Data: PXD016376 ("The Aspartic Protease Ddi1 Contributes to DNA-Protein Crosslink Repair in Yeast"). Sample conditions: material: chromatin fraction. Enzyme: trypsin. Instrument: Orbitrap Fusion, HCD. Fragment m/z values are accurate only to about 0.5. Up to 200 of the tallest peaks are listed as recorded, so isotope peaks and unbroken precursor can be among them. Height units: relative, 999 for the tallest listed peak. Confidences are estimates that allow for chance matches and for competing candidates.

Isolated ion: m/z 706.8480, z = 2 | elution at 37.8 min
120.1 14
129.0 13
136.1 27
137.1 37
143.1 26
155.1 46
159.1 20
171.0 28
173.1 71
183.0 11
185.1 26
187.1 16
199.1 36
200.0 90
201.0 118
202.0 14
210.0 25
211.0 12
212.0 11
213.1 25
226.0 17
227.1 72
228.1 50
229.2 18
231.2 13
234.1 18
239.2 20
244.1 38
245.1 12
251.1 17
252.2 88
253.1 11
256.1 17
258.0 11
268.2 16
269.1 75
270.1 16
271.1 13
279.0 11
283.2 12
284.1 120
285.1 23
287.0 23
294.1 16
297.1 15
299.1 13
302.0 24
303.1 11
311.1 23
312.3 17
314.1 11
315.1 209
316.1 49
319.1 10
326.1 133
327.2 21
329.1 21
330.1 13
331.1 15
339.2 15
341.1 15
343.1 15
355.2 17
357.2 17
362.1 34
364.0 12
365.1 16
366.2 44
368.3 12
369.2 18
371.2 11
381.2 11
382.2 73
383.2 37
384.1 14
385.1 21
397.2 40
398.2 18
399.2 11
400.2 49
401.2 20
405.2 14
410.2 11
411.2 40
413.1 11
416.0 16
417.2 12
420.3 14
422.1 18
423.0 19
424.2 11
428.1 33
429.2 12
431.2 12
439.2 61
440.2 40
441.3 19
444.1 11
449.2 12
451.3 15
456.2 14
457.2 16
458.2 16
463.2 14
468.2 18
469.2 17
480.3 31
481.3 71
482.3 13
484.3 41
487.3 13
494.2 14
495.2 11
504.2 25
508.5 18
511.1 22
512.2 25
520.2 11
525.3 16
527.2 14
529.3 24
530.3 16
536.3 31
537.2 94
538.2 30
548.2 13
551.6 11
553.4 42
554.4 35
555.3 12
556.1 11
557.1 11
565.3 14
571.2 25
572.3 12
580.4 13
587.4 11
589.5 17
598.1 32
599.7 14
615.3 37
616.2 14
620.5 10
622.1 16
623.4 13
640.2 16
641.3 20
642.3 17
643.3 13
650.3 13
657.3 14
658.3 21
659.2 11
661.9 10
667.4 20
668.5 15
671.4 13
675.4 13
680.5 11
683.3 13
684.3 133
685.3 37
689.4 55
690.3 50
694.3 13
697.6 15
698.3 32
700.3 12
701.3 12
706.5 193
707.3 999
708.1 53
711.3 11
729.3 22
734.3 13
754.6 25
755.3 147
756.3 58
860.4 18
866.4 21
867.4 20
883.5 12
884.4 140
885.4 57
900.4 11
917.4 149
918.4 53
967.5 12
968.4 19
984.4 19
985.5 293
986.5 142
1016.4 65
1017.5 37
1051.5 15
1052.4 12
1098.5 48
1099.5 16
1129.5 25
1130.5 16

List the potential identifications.
AENLTEAFGNNPK[Label:13C(6)15N(2)] 99%

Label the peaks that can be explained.
ion	m/z
y1 +K[Label:13C(6)15N(2)]	155.1
y2 +P	252.2
y3 +N	366.2
y4 +N	480.3
y5 +G	537.2
y6 +F	684.3
y7 +A	755.3
y8 +E	884.4
y9 +T	985.5
y10 +L	1098.5
b2 +AE	201.0
b3 +N	315.1
b4 +L	428.1
b5 +T	529.3
b6 +E	658.3
b7 +A	729.3
y1-18	137.1
y4-17	463.2
y5-17	520.2
y8-18	866.4
b2-18	183.0
b3-18	297.1
b4-18	410.2
b4-17	411.2
b5-17	512.2
b6-17	641.3
b7-18	711.3
a2	173.1
a4	400.2
imm F	120.1
b4+i	429.2
y5+i	538.2
b6+i	659.2
y6+i	685.3
y7+i	756.3
y8+i	885.4
y9+i	986.5
y10+i	1099.5

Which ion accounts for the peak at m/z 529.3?
The ion at m/z 529.3 is b5, corresponding to the first 5 residues (AENLT), charge 1+.

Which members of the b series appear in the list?
b2, b3, b4, b5, b6 and b7.

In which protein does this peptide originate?
NADPH-dependent methylglyoxal reductase GRE2 (GRE2, Q12068), residues 37 to 49.

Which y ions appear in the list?
y1, y2, y3, y4, y5, y6, y7, y8, y9 and y10.